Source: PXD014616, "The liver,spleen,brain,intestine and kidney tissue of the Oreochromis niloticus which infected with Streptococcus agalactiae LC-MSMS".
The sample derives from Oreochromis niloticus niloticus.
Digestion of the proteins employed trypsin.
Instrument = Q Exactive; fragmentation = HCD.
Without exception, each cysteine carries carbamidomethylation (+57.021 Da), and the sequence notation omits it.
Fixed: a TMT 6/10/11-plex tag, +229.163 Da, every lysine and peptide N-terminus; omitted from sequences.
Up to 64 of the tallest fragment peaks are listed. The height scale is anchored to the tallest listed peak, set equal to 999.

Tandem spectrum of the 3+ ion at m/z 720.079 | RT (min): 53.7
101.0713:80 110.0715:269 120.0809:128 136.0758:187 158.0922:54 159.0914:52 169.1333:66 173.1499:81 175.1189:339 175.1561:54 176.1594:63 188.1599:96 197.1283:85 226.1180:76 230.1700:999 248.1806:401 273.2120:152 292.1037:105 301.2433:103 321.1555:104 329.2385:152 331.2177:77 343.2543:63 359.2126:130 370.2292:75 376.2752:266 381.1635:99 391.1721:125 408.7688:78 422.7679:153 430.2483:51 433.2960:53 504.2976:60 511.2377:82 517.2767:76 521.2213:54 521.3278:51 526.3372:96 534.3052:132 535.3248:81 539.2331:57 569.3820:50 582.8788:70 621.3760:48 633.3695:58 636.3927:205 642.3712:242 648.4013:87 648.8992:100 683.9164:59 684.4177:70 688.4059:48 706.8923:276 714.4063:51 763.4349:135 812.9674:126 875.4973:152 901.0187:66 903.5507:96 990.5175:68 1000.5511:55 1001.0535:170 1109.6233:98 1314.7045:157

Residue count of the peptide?
Peptide length = 15 residues.

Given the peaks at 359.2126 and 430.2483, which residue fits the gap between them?
The separation is 71.0357, consistent with alanine (A) at residue mass 71.0371.

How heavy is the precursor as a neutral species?
2157.215 Da, where the mass equals 3 times (m/z − 1.00728).

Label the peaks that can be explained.
175.1189,y1 +R
534.3052,y4 +PVY
633.3695,y5 +V
875.4973,y7 +EI
990.5175,y8 +D
1314.7045,y11 +PQV
359.2126,b1 +E
430.2483,b2 +A
422.7679,b4^2 +GK
535.3248,b6^2 +PQ
642.3712,b8^2 +VD
706.8923,b9^2 +E
763.4349,b10^2 +I
812.9674,b11^2 +V
158.0922,y1-NH3
321.1555,y2-NH3
517.2767,y4-NH3
331.2177,a1
714.4063,prec-NH3^3
101.0713,imm. Q
136.0758,imm. Y
230.1700,cleaved tag

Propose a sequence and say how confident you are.
EAGKPQVDEIVPVYR (confidence 0.99)

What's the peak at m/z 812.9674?
For m/z 812.9674, the assignment is b11^2: the first 11 residues (EAGKPQVDEIV), charge 2+.

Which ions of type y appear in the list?
y1, y4, y5, y7, y8 and y11.

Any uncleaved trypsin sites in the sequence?
None.

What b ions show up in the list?
b1, b2, b4, b6, b8, b9, b10 and b11.